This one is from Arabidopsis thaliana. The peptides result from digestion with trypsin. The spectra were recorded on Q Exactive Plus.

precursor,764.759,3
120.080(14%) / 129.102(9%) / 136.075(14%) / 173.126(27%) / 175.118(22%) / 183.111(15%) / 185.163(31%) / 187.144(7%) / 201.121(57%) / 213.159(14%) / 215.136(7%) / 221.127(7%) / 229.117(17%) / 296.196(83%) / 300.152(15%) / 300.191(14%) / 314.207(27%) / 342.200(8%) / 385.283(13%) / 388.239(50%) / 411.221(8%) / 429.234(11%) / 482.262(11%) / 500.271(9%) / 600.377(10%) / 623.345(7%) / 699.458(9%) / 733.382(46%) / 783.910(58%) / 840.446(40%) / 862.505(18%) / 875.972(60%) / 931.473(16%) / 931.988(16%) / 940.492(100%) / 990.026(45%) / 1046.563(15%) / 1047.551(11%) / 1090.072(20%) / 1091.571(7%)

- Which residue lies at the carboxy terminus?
  Arginine (R).

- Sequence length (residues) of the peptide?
  21 amino acid residues.

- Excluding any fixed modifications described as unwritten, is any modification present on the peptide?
  No, nothing to report.

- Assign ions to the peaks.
  175.118 -> y1 | 388.239 -> y3 | 623.345 -> y11++ | 733.382 -> y13++ | 783.910 -> y14++ | 840.446 -> y15++ | 875.972 -> y16++ | 940.492 -> y17++ | 990.026 -> y18++ | 1046.563 -> y19++ | 1090.072 -> y20++ | 201.121 -> b2 | 314.207 -> b3 | 1047.551 -> b10 | 931.473 -> y17-H2O++ | 931.988 -> y17-NH3++ | 183.111 -> b2-H2O | 296.196 -> b3-H2O | 173.126 -> a2 | 185.163 -> internal LV-CO | 187.144 -> internal LT-CO | 213.159 -> internal LV | 215.136 -> internal LT | 229.117 -> internal VE | 300.152 -> internal VEA | 300.191 -> internal SLV | 342.200 -> internal LVE | 429.234 -> internal SLVE | 136.075 -> Y immonium

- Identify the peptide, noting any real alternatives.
  ISLVEALTGYTVNLTTLDGRR
Estimated confidence: very high, 99%